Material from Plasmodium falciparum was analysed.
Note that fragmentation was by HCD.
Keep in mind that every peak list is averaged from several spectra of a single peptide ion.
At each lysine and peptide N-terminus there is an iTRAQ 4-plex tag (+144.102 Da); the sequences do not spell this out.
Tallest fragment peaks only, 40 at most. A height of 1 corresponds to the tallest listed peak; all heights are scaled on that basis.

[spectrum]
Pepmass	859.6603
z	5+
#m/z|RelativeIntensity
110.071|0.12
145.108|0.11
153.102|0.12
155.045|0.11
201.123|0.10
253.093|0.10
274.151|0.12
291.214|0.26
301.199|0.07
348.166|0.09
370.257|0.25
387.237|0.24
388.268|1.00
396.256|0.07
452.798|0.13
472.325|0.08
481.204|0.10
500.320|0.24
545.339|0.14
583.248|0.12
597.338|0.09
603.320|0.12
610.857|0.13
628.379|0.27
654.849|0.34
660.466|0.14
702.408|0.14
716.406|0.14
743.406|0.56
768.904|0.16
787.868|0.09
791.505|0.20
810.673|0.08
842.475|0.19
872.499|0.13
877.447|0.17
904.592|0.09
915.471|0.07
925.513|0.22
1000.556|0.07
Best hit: EIIQDVTLHDLDVANARPQGGQDILSMMGQLMKPK (confidence 99%)
Modifications: only the fixed ones; Theoretical neutral mass: 4293.2649 Da
Peak identities: 388.27 is y2; 743.41 is b5; 654.85 is b10^2+; 628.38 is b4; 291.21 is y1; 370.26 is y2-18; 500.32 is b3; 387.24 is b2; 925.51 is b7-18; 791.51 is y4; 842.48 is b6; 877.45 is b23^3+; 768.90 is b12^2+; 660.47 is y3; 545.34 is y7^2+; 452.80 is y5^2+; 610.86 is y8^2+; 274.15 is b1; 110.07 is H immonium; 583.25 is int. PQGGQD; 145.11 is intact tag; 201.12 is int. VT; 481.20 is int. HDLD; 253.09 is int. HD; 904.59 is y5; 597.34 is b9^2+; 472.33 is a3; 396.26 is y4^2+